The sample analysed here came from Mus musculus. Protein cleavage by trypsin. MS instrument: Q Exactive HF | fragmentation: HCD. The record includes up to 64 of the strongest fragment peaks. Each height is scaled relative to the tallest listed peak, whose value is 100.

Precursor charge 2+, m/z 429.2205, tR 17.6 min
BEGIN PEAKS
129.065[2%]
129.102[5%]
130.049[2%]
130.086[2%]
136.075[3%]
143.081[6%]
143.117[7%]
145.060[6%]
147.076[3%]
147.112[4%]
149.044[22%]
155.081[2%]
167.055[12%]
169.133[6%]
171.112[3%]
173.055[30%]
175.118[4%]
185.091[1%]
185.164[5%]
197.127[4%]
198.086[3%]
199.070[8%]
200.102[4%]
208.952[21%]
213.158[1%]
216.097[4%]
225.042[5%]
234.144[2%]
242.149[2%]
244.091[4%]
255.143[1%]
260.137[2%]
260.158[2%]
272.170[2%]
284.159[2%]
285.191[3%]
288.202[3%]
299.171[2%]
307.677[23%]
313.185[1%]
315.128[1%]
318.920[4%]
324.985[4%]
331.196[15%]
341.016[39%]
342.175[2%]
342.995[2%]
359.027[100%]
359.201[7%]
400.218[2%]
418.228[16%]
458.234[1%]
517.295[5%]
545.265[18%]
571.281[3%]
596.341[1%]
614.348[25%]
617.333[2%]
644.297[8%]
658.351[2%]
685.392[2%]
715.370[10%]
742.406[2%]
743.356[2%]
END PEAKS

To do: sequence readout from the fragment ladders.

The 2+ precursor at m/z 429.2205 corresponds to a neutral mass of 856.426 Da.

y series (read from the C-terminus; start 19.018, water plus a proton):
y1 147.112: +128.094 = K
y2 234.144: +87.032 = S
y3 331.196: +97.052 = P
y4 418.228: +87.032 = S
y5 517.295: +99.067 = V
y6 614.348: +97.053 = P
y? 742.406: +128.058 = a gap, perhaps Q, or A + G
From the last y ion to the whole peptide (MH+): 115.03 = a gap consistent with D

Here is the b series, read from the N-terminus and starting from a proton (1.007):
b2 173.055: +172.048 = a gap, perhaps D + G
b3 244.091: +71.036 = A

The complement of y 742.406 lies 57.02 from b 173.055: G

Putting the steps together: [115.03 Da]GAPVSPSK. This is not a full sequence.

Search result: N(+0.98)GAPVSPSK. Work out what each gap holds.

Gap 115.03 -> N(+0.98) (115.027)
The peptide's calculated mass is 856.429 Da.

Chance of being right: 99%
Peak annotations: y1 (147.112); y2 (234.144); y3 (331.196); y4 (418.228); y5 (517.295); y6 (614.348); y6 2+ (307.677); y8 (742.406); b2 (173.055); b3 (244.091); y1-H2O (129.102); y1-NH3 (130.086); y3-H2O (313.185); y4-H2O (400.218); y6-H2O (596.341); a2 (145.060); a3 (216.097); internal PVS (284.159)